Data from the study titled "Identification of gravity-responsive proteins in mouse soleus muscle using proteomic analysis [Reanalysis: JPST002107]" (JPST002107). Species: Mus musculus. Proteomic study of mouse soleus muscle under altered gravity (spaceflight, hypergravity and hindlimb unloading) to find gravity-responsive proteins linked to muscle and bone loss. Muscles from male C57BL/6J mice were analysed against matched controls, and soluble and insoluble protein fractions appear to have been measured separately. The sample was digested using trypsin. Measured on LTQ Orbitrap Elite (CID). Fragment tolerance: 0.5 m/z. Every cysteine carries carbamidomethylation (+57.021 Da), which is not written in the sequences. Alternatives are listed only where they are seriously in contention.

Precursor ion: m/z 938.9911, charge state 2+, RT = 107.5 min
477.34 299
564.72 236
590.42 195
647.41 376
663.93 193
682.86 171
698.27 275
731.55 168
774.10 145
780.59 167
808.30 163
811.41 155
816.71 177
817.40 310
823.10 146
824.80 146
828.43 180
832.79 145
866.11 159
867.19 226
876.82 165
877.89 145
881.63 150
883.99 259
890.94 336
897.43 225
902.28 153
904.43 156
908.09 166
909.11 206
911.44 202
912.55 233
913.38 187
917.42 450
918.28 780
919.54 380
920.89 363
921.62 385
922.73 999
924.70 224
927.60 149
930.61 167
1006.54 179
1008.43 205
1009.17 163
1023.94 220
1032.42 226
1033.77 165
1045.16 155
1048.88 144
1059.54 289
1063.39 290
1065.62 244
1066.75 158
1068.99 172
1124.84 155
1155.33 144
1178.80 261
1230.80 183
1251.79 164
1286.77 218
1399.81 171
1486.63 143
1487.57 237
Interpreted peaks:
* 477.34 = y4
* 590.42 = y5 +L
* 647.41 = y6 +G
* 817.40 = y8 +GL
* 918.28 = y9 +T
* 1065.62 = y10 +F
* 1178.80 = y11 +L
* 1230.80 = b12
* 1066.75 = y10 M+1
Best hit: (+43.01)-ATPDSLALFTGLGLSENK
Certainty: probable, 85%
Alternative assignments: none of these [unlikely, 15%]
Modifications: carbamylation on the N-terminus
Calculated monoisotopic mass: 1875.9578 Da
Explained intensity: 19%
Cleavages seen: 7 of 17
Protein match: Glutamine--tRNA ligase (Qars1, Q8BML9)
Location: 2-19
Protein's organism: Mus musculus
Measured neutral mass: 1875.968 Da
Order not shown by the fragments: A1-A7, G11-L12, S15-K18